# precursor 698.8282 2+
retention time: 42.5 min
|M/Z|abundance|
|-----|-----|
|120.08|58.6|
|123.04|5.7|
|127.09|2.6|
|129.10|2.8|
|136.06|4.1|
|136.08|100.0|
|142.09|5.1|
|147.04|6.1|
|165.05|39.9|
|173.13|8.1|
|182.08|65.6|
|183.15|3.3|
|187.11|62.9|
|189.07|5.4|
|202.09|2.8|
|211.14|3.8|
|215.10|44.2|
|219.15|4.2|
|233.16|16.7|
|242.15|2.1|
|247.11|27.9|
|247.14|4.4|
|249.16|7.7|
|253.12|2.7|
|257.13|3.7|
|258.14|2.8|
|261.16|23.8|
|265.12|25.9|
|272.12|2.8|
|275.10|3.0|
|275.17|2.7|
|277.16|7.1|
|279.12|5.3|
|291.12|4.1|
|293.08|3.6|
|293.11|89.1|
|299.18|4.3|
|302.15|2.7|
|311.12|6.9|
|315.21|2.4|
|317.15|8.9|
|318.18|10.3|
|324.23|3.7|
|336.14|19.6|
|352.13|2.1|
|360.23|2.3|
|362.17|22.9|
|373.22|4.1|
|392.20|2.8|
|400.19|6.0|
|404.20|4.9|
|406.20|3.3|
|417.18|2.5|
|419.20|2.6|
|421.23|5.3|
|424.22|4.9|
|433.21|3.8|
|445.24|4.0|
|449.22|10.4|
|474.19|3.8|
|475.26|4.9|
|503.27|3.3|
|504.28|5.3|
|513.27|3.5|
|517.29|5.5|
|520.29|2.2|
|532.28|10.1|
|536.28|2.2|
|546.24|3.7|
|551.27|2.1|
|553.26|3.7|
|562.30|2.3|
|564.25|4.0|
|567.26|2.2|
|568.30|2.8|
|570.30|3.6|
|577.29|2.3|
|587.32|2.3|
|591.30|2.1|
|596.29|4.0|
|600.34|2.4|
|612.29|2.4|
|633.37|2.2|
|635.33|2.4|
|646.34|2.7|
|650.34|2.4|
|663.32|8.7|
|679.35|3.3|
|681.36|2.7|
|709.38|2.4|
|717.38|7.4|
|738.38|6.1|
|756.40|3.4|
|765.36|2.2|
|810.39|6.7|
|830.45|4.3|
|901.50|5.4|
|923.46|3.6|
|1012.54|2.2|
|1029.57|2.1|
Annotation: 120.08 (immonium F) | 136.08 (immonium Y) | 182.08 (y_1) | 187.11 (a_2) | 189.07 (int(GM)) | 215.10 (b_2) | 233.16 (int(FL-28)) | 249.16 (int(LY-28)) | 261.16 (int(FL)) | 277.16 (int(LY)) | 279.12 (int(MF)) | 293.11 (y_2-18) | 302.15 (int(LGM)) | 311.12 (y_2) | 318.18 (int(FLG)) | 336.14 (int(GMF)) | 360.23 (int(VFL)) | 362.17 (b_3) | 406.20 (int(LYE)) | 424.22 (int(FLY)) | 449.22 (int(FLGM)) | 474.19 (y_3) | 475.26 (b_4) | 504.28 (a_5) | 532.28 (b_5) | 553.26 (int(FLYE)) | 635.33 (a_6) | 663.32 (b_6) | 810.39 (b_7) | 923.46 (b_8)
Sequence: DVFLGMFLYEY 0.99
Mass error: -0.2 ppm
Bonds covered: 9 of 10
Taxon: Homo sapiens
Precursor neutral mass: 1395.642 Da
Specificity: one end was not made by the enzyme

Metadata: The sample was obtained from Homo sapiens. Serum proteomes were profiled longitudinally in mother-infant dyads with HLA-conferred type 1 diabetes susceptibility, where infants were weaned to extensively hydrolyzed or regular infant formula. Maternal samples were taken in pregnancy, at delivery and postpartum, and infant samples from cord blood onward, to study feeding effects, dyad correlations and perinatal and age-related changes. Proteolysis: trypsin. Peptides were fragmented with HCD and the spectra were recorded on Q Exactive HF.